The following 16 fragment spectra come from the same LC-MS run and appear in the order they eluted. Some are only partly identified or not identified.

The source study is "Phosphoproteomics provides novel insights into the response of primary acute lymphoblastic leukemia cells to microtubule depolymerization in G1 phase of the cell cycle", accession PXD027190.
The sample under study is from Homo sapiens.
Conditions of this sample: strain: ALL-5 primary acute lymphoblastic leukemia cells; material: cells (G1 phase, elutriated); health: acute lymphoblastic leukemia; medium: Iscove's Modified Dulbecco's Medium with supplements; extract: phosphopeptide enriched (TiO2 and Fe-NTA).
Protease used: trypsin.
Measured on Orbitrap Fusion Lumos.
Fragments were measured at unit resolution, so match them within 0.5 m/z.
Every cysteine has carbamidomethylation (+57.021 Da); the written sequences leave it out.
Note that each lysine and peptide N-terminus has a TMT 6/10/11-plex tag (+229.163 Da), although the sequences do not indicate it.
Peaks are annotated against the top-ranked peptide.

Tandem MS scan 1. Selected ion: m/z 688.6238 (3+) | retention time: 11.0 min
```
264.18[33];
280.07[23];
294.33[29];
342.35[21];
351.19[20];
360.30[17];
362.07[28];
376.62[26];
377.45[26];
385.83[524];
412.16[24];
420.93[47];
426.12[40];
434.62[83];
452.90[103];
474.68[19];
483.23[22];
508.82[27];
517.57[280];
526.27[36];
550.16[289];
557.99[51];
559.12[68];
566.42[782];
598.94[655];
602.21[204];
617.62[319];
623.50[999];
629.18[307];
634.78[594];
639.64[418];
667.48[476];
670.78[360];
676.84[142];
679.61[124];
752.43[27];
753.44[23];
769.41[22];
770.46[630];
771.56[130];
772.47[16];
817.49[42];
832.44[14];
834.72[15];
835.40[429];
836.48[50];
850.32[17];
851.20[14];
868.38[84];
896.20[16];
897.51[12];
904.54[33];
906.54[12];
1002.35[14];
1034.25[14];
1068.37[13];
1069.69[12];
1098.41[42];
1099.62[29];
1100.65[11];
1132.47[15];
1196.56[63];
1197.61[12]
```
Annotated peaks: 835.40: y(7) | 1002.35: y(8) | 1196.56: y(10) | 598.94: y(10) 2+ | 294.33: b(3) 2+ | 868.38: b(5) | 904.54: y(8)-H3PO4 | 452.90: y(8)-H3PO4 2+ | 1098.41: y(10)-H3PO4 | 770.46: b(5)-H3PO4 | 385.83: b(5)-H3PO4 2+ | 566.42: b(8)-H3PO4 2+ | 434.62: b(5) 2+ or b(6)-H3PO4 2+ | 550.16: y(9) 2+ or y(10)-H3PO4 2+ | 771.56: b(5)-H3PO4 M+1 | 836.48: y(7) M+1 | 1197.61: y(10) M+1
Putative peptide: RNSNS[Phospho]PPS[Phospho]PSSM[Oxidation]NQR
Conf.: toss-up
Alternative assignments: RNS[Phospho]NSPPS[Phospho]PSSM[Oxidation]NQR - long shot

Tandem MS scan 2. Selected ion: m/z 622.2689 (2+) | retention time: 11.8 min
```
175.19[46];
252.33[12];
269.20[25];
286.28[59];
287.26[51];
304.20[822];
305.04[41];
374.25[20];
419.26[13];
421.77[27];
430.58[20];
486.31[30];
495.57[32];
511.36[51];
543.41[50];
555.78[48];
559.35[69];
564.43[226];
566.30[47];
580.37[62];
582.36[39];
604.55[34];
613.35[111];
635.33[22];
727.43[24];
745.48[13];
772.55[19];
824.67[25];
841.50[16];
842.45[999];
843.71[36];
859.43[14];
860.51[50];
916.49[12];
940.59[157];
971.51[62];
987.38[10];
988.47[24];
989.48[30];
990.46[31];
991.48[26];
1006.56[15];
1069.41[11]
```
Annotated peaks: 175.19: y(1) | 304.20: y(2) | 419.26: y(3) | 566.30: y(4) | 374.25: b(2) | 511.36: b(3) | 940.59: b(6) | 1069.41: b(7) | 286.28: y(2)-H2O | 635.33: y(5)-H3PO4 | 859.43: y(7)-H3PO4 | 580.37: b(4)-H3PO4 | 727.43: b(5)-H3PO4 | 842.45: b(6)-H3PO4 | 421.77: b(6)-H3PO4 2+ | 971.51: b(7)-H3PO4 | 486.31: b(7)-H3PO4 2+ | 613.35: parent-H2O 2+
Putative peptide: GSHS[Phospho]FDER
Conf.: near certain
Alternative assignments: none in contention
Backbone bonds with an ion: 6 of 7

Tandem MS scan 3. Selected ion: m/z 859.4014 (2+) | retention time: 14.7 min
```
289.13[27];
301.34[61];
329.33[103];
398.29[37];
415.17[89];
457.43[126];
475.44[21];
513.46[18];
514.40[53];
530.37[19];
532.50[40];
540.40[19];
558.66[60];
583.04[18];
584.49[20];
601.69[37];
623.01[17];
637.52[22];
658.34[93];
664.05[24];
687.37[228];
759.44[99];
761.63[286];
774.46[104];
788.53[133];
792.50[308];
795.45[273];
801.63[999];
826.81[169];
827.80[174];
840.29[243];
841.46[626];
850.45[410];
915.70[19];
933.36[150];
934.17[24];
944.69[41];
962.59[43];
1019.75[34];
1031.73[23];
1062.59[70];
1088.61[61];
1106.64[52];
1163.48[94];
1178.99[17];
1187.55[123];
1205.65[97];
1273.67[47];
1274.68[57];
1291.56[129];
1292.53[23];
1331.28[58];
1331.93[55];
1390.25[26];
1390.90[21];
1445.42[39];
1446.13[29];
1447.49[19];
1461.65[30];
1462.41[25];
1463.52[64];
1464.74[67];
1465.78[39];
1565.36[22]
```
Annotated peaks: 289.13: y(2) | 329.33: b(1) | 457.43: b(2) | 687.37: b(4) | 774.46: b(5) | 962.59: b(7) | 1019.75: b(8) | 1106.64: b(9) | 1205.65: b(10) | 415.17: y(4)-H3PO4 | 514.40: y(5)-H3PO4 | 658.34: y(7)-H3PO4 | 759.44: y(8)-H3PO4 | 840.29: y(8)-NH3 | 933.36: y(10)-H3PO4 | 1062.59: y(11)-H3PO4 | 1163.48: y(12)-H3PO4 | 1291.56: y(13)-H3PO4 | 540.40: b(3)-H2O | 1088.61: b(9)-H2O | 1187.55: b(10)-H2O | 1331.93: b(12)-H3PO4 | 301.34: a(1) | 530.37: a(3) | 850.45: parent-H2O 2+ | 934.17: y(10)-H3PO4 M+1 | 1292.53: y(13)-H3PO4 M+1
Putative peptide: VQTESSTGSVGS[Phospho]NR
Conf.: near certain
Alternative assignments: none in contention
Backbone bonds with an ion: 9 of 13

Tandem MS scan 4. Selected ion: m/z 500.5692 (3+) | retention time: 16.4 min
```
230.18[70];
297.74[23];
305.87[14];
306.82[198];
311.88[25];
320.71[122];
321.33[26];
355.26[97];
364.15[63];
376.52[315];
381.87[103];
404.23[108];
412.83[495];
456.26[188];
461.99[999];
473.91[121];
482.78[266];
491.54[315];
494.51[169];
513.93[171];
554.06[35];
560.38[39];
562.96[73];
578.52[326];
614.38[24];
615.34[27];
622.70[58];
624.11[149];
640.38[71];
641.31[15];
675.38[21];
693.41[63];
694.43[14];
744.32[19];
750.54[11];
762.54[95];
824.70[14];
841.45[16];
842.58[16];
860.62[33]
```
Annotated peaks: 376.52: y(1) | 491.54: y(2) | 578.52: y(3) | 693.41: y(4) | 860.62: y(5) | 640.38: b(3) | 320.71: b(3) 2+ | 404.23: b(4) 2+ | 461.99: b(5) 2+ | 562.96: b(7) 2+ | 560.38: y(3)-H2O | 762.54: y(5)-H3PO4 | 381.87: y(5)-H3PO4 2+ | 355.26: b(4)-H3PO4 2+ | 412.83: b(5)-H3PO4 2+ | 456.26: b(6)-H3PO4 2+ | 513.93: b(7)-H3PO4 2+ | 554.06: b(7)-H2O 2+ | 641.31: b(3) M+1 | 694.43: y(4) M+1
Putative peptide: WSHS[Phospho]DSDK
Conf.: very likely
Alternative assignments: WS[Phospho]HSDSDK - long shot
Backbone bonds with an ion: 5 of 7

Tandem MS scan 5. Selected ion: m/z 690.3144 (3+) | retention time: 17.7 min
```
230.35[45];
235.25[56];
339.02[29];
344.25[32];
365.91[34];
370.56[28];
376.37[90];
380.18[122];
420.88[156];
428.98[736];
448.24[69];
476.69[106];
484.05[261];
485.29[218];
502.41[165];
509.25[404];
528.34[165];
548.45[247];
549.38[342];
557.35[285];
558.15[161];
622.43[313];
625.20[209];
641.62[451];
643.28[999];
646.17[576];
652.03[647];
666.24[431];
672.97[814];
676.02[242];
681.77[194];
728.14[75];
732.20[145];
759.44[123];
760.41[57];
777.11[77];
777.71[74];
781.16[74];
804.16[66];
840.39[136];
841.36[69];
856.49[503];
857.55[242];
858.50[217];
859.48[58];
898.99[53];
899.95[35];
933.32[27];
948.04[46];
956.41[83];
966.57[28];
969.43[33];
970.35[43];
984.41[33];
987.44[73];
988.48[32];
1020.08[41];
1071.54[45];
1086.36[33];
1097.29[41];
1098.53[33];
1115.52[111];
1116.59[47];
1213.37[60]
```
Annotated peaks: 509.25: y(4) | 622.43: y(5) | 759.44: y(6) | 380.18: y(6) 2+ | 856.49: y(7) | 428.98: y(7) 2+ | 984.41: y(8) | 557.35: y(9) 2+ | 344.25: b(1) | 502.41: b(3) | 956.41: b(7) | 1213.37: b(9) | 781.16: b(12) 2+ | 948.04: b(15) 2+ | 548.45: y(9)-H2O 2+ | 987.44: b(8)-H3PO4 | 1115.52: b(9)-H3PO4 | 732.20: b(12)-H3PO4 2+ | 898.99: b(15)-H3PO4 2+ | 857.55: y(7) M+1 | 988.48: b(8)-H3PO4 M+1 | 1116.59: b(9)-H3PO4 M+1
Putative peptide: NSATS[Phospho]ADEQPHIGNYR
Conf.: likely
Alternative assignments: NSAT[Phospho]SADEQPHIGNYR - long shot; NS[Phospho]ATSADEQPHIGNYR - long shot

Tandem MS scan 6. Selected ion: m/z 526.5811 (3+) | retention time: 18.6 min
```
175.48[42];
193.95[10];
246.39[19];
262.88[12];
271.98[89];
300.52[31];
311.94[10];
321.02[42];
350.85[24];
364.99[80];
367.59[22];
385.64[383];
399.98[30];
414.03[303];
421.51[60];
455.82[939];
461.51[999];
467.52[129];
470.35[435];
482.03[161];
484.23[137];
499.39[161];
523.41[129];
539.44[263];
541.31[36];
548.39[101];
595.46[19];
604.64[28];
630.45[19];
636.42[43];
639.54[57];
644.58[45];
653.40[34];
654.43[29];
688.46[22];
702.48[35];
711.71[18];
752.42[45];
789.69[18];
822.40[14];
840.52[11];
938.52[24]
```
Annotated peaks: 175.48: y(1) | 385.64: y(3) | 639.54: y(5) | 752.42: y(6) | 938.52: y(8) | 414.03: b(5) 2+ | 702.48: b(10) 2+ | 367.59: y(3)-H2O | 271.98: b(3)-H3PO4 2+ | 300.52: b(4)-H3PO4 2+ | 364.99: b(5)-H3PO4 2+ | 421.51: b(6)-H3PO4 2+ | 653.40: b(10)-H3PO4 2+
Putative peptide: RSS[Phospho]GELSS[Phospho]PLR
Conf.: toss-up
Alternative assignments: RS[Phospho]SGELSS[Phospho]PLR - toss-up

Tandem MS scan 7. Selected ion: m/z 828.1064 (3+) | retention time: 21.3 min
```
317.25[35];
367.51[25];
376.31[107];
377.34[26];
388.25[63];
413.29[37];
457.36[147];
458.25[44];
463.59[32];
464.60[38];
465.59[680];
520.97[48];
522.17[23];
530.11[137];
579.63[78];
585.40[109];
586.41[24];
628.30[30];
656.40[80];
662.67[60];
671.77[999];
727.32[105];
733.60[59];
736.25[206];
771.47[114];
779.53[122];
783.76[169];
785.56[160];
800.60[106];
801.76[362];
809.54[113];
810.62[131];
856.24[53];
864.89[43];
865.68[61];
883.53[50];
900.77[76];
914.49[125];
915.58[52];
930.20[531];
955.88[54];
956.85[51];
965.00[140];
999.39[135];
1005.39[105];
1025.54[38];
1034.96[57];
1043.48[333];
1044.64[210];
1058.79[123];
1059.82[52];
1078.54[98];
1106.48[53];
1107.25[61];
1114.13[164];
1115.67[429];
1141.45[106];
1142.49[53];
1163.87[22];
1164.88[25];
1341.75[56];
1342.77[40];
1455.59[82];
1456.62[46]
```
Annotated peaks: 376.31: y(1) | 733.60: y(2) | 367.51: y(2) 2+ | 465.59: y(4) 2+ | 1058.79: y(5) | 530.11: y(5) 2+ | 579.63: y(6) 2+ | 1341.75: y(8) | 671.77: y(8) 2+ | 800.60: y(10) 2+ | 864.89: y(11) 2+ | 900.77: y(12) 2+ | 965.00: y(13) 2+ | 317.25: b(1) | 388.25: b(2) | 883.53: b(6) | 1141.45: b(8) | 999.39: y(14)-H3PO4 2+ | 457.36: b(3)-H3PO4 | 585.40: b(4)-H3PO4 | 656.40: b(5)-H3PO4 | 785.56: b(6)-H3PO4 | 914.49: b(7)-H3PO4 | 1043.48: b(8)-H3PO4 | 1455.59: b(12)-H3PO4 | 1005.39: b(15)-H3PO4 2+ | 736.25: y(9) 2+ or b(5)-H2O | 377.34: y(1) M+1 | 458.25: b(3)-H3PO4 M+1 | 586.41: b(4)-H3PO4 M+1 | 915.58: b(7)-H3PO4 M+1 | 1044.64: b(8)-H3PO4 M+1 | 1059.82: y(5) M+1 | 1142.49: b(8) M+1 | 1342.77: y(8) M+1 | 1456.62: b(12)-H3PO4 M+1
Putative peptide: SAS[Phospho]QAEEEPSVEPVKK
Conf.: near certain
Alternative assignments: none in contention
Backbone bonds with an ion: 12 of 15

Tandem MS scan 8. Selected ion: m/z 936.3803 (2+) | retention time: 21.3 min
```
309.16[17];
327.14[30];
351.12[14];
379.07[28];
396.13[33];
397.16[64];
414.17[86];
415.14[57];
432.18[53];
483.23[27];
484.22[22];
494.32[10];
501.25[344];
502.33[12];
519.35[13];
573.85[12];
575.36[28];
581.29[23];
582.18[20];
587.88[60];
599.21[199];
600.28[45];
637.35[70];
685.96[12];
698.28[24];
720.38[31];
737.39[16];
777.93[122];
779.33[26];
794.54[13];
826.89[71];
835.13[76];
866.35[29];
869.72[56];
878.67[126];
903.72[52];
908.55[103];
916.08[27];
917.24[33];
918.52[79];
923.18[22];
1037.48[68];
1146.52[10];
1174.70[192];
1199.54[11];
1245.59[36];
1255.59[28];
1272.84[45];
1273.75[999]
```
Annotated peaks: 599.21: y(5) | 698.28: y(6) | 575.36: b(3) | 779.33: b(5) | 908.55: b(6) | 1037.48: b(7) | 1174.70: b(8) | 1273.75: b(9) | 501.25: y(5)-H3PO4 | 581.29: y(5)-H2O | 737.39: y(7)-H3PO4 | 866.35: y(8)-H3PO4 | 1199.54: y(11)-H3PO4 | 1255.59: b(9)-H2O | 720.38: b(11)-H3PO4 2+ | 777.93: b(12)-H3PO4 2+ | 1245.59: a(9)
Putative peptide: ESEGFEEHVPS[Phospho]DNS
Conf.: very likely
Alternative assignments: ESEGFEEHVPSDNS[Phospho] - long shot
Backbone bonds with an ion: 6 of 13

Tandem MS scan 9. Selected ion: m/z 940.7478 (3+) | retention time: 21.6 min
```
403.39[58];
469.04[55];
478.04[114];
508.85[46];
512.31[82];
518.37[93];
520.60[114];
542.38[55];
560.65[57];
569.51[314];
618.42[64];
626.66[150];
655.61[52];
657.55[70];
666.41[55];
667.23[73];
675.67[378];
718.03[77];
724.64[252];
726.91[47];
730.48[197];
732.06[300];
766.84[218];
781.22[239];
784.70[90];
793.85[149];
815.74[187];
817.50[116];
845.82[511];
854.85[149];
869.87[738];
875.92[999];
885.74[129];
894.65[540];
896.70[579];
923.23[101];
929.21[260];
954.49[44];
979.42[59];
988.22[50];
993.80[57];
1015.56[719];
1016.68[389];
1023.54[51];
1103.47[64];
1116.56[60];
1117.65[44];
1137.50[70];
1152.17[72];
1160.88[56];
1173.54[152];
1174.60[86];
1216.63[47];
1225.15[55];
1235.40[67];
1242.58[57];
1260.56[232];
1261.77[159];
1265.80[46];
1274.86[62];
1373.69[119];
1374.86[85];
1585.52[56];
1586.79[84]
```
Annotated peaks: 403.39: y(3) | 518.37: y(4) | 730.48: y(6) | 817.50: y(7) | 1015.56: y(9) | 1116.56: y(10) | 1173.54: y(11) | 1260.56: y(12) | 1373.69: y(13) | 793.85: y(15) 2+ | 1235.40: b(8) | 724.64: b(10) 2+ | 781.22: b(11) 2+ | 1152.17: b(19) 2+ | 1242.58: y(12)-H2O | 784.70: y(15)-H2O 2+ | 542.38: b(3)-H3PO4 | 655.61: b(4)-H3PO4 | 469.04: b(6)-H3PO4 2+ | 1023.54: b(7)-H3PO4 | 512.31: b(7)-H3PO4 2+ | 1137.50: b(8)-H3PO4 | 569.51: b(8)-H3PO4 2+ | 675.67: b(10)-H3PO4 2+ | 732.06: b(11)-H3PO4 2+ | 854.85: b(14)-H3PO4 2+ | 1160.88: b(20)-H3PO4 2+ | 1225.15: b(21)-H3PO4 2+ | 1274.86: b(22)-H3PO4 2+ | 1016.68: y(9) M+1 | 1117.65: y(10) M+1 | 1374.86: y(13) M+1
Putative peptide: SRS[Phospho]LS[Phospho]NSNPDISGTPTSPDDEVR
Conf.: long shot
Alternative assignments: SRS[Phospho]LSNS[Phospho]NPDISGTPTSPDDEVR - long shot; SRSLS[Phospho]NS[Phospho]NPDISGTPTSPDDEVR - long shot; S[Phospho]RSLSNS[Phospho]NPDISGTPTSPDDEVR - long shot

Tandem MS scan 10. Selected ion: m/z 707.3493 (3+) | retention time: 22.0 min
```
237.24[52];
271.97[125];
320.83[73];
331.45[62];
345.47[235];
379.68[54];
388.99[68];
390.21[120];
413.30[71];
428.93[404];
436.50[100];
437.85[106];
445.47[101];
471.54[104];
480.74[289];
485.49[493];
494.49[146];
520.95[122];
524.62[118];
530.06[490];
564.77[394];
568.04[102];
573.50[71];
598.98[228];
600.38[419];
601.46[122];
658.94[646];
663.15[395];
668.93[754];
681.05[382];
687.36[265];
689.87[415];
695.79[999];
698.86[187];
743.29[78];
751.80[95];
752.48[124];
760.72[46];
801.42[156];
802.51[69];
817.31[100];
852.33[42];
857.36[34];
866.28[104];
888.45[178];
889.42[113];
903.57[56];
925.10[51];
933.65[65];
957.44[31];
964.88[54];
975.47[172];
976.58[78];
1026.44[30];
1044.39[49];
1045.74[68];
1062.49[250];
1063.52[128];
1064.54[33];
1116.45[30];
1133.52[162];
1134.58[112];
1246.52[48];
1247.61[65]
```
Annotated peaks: 390.21: y(3) | 600.38: y(5) | 687.36: y(6) | 801.42: y(7) | 888.45: y(8) | 975.47: y(9) | 1062.49: y(10) | 1133.52: y(11) | 1246.52: y(12) | 237.24: b(2) 2+ | 320.83: b(3) 2+ | 437.85: b(5) 2+ | 494.49: b(6) 2+ | 530.06: b(7) 2+ | 573.50: b(8) 2+ | 866.28: b(14) 2+ | 957.44: y(9)-H2O | 271.97: b(3)-H3PO4 2+ | 345.47: b(4)-H3PO4 2+ | 388.99: b(5)-H3PO4 2+ | 445.47: b(6)-H3PO4 2+ | 480.74: b(7)-H3PO4 2+ | 524.62: b(8)-H3PO4 2+ | 568.04: b(9)-H3PO4 2+ | 751.80: b(12)-H2O 2+ | 564.77: b(8)-H2O 2+ or b(8)-NH3 2+ | 601.46: y(5) M+1 | 802.51: y(7) M+1 | 889.42: y(8) M+1 | 976.58: y(9) M+1 | 1063.52: y(10) M+1
Putative peptide: SRS[Phospho]FSLASSSNSPISQR
Conf.: likely
Alternative assignments: S[Phospho]RSFSLASSSNSPISQR - long shot; SRSFS[Phospho]LASSSNSPISQR - long shot

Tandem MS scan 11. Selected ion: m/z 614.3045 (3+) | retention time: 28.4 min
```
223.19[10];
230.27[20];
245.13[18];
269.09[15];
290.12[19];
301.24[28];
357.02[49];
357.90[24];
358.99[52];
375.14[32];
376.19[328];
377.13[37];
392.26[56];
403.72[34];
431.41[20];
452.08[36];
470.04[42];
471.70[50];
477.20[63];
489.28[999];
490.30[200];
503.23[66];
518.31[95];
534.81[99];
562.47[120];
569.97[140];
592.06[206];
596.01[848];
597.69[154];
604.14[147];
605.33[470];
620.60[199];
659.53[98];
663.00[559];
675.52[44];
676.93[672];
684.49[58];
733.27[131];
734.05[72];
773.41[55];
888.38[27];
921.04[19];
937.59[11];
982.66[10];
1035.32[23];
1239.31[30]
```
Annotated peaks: 376.19: y(1) | 489.28: y(2) | 659.53: y(4) | 403.72: y(5) 2+ | 477.20: y(6) 2+ | 534.81: y(7) 2+ | 569.97: y(8) 2+ | 301.24: b(1) | 773.41: b(5) | 888.38: b(6) | 1035.32: b(7) | 518.31: b(7) 2+ | 592.06: b(8) 2+ | 1239.31: b(9) | 620.60: b(9) 2+ | 676.93: b(10) 2+ | 733.27: b(11) 2+ | 604.14: b(4)-H3PO4 | 675.52: b(5)-H3PO4 | 937.59: b(7)-H3PO4 | 377.13: y(1) M+1 | 490.30: y(2) M+1
Putative peptide: AS[Phospho]SFADM[Oxidation]M[Oxidation]GILK
Conf.: toss-up
Alternative assignments: ASS[Phospho]FADM[Oxidation]M[Oxidation]GILK - toss-up

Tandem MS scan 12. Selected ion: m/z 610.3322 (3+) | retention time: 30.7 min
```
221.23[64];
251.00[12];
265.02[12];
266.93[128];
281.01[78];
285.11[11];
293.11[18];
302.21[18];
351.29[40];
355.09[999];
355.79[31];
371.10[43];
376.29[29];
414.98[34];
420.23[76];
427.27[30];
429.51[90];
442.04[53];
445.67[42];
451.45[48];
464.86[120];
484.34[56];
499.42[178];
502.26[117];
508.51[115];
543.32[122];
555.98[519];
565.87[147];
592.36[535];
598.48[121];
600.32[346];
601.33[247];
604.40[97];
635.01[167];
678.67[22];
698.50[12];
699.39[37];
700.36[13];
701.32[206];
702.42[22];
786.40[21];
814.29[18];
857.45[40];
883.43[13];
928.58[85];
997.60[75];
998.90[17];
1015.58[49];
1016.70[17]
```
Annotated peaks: 376.29: y(1) | 543.32: y(2) | 600.32: y(3) | 701.32: y(4) | 351.29: y(4) 2+ | 451.45: y(6) 2+ | 565.87: y(9) 2+ | 699.39: b(4) | 786.40: b(5) | 857.45: b(6) | 429.51: b(6) 2+ | 928.58: b(7) | 464.86: b(7) 2+ | 1015.58: b(8) | 508.51: b(8) 2+ | 502.26: y(3)-H3PO4 | 420.23: b(6)-H2O 2+ | 997.60: b(8)-H2O | 499.42: b(8)-H2O 2+ | 555.98: b(9)-H2O 2+ | 635.01: b(11)-H2O 2+ | 678.67: b(12)-H3PO4 2+ | 604.40: parent-H2O 3+ | 700.36: b(4) M+1 | 702.42: y(4) M+1 | 1016.70: b(8) M+1
Putative peptide: QILDSAASLTGS[Phospho]K
Conf.: near certain
Alternative assignments: none in contention
Backbone bonds with an ion: 9 of 12

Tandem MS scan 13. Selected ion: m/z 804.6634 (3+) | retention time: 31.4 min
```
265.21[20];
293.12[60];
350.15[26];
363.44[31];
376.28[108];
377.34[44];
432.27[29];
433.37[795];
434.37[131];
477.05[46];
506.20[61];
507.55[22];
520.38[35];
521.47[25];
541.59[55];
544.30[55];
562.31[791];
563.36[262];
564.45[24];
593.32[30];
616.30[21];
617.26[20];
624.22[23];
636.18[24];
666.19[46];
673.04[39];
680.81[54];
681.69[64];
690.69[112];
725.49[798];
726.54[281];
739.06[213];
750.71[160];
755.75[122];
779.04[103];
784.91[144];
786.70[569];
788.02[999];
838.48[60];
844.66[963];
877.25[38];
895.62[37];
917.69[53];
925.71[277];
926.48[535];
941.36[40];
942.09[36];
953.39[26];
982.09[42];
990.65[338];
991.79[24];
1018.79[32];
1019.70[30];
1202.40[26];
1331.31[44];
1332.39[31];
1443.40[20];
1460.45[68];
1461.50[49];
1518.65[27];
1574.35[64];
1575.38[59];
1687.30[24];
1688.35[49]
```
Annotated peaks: 376.28: y(1) | 433.37: y(2) | 562.31: y(3) | 725.49: y(4) | 363.44: y(4) 2+ | 838.48: y(5) | 895.62: y(6) | 541.59: y(8) 2+ | 506.20: b(2) | 593.32: b(3) | 1202.40: b(7) | 1331.31: b(8) | 666.19: b(8) 2+ | 1460.45: b(9) | 1574.35: b(11) | 788.02: b(11) 2+ | 844.66: b(12) 2+ | 925.71: b(13) 2+ | 990.65: b(14) 2+ | 681.69: b(9)-H3PO4 2+ | 739.06: b(11)-H3PO4 2+ | 779.04: b(11)-H2O 2+ | 941.36: b(14)-H3PO4 2+ | 750.71: b(10)-H2O 2+ or b(10)-NH3 2+ | 434.37: y(2) M+1 | 563.36: y(3) M+1 | 726.54: y(4) M+1 | 1332.39: b(8) M+1 | 1461.50: b(9) M+1 | 1575.38: b(11) M+1
Putative peptide: FESCS[Phospho]S[Phospho]DEEGGLYEGK
Conf.: toss-up
Alternative assignments: FES[Phospho]CS[Phospho]SDEEGGLYEGK - long shot; FES[Phospho]CSS[Phospho]DEEGGLYEGK - long shot

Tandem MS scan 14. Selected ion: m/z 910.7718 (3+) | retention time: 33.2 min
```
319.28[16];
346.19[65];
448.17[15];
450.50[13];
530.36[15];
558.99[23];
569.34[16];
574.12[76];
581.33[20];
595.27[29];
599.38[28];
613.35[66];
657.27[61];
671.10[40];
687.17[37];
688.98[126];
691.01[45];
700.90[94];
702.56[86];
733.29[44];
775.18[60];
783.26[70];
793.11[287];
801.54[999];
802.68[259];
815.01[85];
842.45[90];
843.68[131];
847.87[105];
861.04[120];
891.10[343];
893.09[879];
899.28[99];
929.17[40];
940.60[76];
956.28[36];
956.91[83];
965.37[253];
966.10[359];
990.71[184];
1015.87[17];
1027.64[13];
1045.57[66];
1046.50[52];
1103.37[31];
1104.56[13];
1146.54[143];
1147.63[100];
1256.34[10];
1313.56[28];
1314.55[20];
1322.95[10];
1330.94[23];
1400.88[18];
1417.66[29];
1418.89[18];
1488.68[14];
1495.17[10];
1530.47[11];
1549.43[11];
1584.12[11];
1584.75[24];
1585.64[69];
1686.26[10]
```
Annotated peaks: 1103.37: y(9) | 1313.56: y(11) | 700.90: y(12) 2+ | 1584.75: y(14) | 793.11: y(14) 2+ | 843.68: y(15) 2+ | 965.37: y(17) 2+ | 702.56: b(6) | 801.54: b(7) | 1045.57: b(9) | 1146.54: b(10) | 1330.94: b(12) | 1417.66: b(13) | 613.35: b(5)-H2O | 956.91: y(17)-H2O 2+ or y(17)-NH3 2+ | 802.68: b(7) M+1 | 1046.50: b(9) M+1 | 1104.56: y(9) M+1 | 1147.63: b(10) M+1 | 1314.55: y(11) M+1
Putative peptide: GVSASAVPFTPSSPLLSCS[Phospho]QEGSR
Conf.: toss-up
Alternative assignments: GVSASAVPFTPSSPLLS[Phospho]CSQEGSR - long shot

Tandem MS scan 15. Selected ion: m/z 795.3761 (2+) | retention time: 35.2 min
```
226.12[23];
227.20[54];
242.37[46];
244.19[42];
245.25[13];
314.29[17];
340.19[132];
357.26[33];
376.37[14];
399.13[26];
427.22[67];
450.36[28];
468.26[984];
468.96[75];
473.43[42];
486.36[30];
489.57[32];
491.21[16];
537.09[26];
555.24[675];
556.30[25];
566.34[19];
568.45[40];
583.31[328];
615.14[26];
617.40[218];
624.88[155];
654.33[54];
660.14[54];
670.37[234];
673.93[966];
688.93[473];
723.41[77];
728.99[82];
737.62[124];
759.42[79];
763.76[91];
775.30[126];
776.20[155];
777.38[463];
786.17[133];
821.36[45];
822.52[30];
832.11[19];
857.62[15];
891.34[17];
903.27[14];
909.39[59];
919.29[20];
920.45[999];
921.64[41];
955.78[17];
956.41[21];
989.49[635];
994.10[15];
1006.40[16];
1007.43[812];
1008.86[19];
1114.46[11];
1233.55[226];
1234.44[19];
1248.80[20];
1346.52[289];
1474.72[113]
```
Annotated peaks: 244.19: y(2) | 357.26: y(3) | 486.36: y(4) | 583.31: y(5) | 670.37: y(6) | 821.36: b(4) | 920.45: b(5) | 1007.43: b(6) | 1233.55: b(8) | 1346.52: b(9) | 1474.72: b(10) | 226.12: y(2)-H2O | 227.20: y(2)-NH3 | 340.19: y(3)-NH3 | 468.26: y(4)-H2O | 473.43: b(2)-H2O | 723.41: b(4)-H3PO4 | 909.39: b(6)-H3PO4 | 989.49: b(6)-H2O | 1248.80: b(9)-H3PO4 | 786.17: parent-H2O 2+ | 921.64: b(5) M+1 | 1234.44: b(8) M+1
Putative peptide: NFS[Phospho]YVSPELQP
Conf.: near certain
Alternative assignments: none in contention
Backbone bonds with an ion: 7 of 10

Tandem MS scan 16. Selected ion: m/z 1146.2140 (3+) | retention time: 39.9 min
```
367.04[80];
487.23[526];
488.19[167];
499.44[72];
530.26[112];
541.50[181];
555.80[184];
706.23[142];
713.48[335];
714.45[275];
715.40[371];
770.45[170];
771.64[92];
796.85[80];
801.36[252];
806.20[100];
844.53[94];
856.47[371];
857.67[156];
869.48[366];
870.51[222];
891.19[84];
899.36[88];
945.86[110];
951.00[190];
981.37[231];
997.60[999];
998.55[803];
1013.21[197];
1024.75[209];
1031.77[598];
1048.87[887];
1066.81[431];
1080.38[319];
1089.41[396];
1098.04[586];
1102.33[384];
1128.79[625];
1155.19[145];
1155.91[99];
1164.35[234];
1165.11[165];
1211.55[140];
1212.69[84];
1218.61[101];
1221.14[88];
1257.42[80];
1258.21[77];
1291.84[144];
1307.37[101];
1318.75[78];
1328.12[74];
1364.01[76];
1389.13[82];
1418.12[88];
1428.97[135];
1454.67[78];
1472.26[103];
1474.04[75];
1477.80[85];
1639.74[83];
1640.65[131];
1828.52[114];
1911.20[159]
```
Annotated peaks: 487.23: y(5) | 856.47: y(8) | 899.36: y(17) 2+ | 981.37: y(18) 2+ | 1164.35: y(22) 2+ | 541.50: b(3) | 713.48: b(5) | 770.45: b(6) | 869.48: b(7) | 997.60: b(8) | 499.44: b(8) 2+ | 1639.74: b(14) | 1155.19: y(22)-H2O 2+ | 1211.55: y(23)-H2O 2+ | 1066.81: y(20) 2+ or y(21)-H3PO4 2+ | 488.19: y(5) M+1 | 771.64: b(6) M+1 | 870.51: b(7) M+1 | 998.55: b(8) M+1
Putative peptide: VVLGDGVQLPPGDYSTT[Phospho]PGGTLFSTT[Phospho]PGGTR
Conf.: long shot
Alternative assignments: VVLGDGVQLPPGDYS[Phospho]TTPGGTLFSTT[Phospho]PGGTR - long shot; VVLGDGVQLPPGDYSTT[Phospho]PGGTLFS[Phospho]TTPGGTR - long shot; VVLGDGVQLPPGDYS[Phospho]TTPGGTLFS[Phospho]TTPGGTR - long shot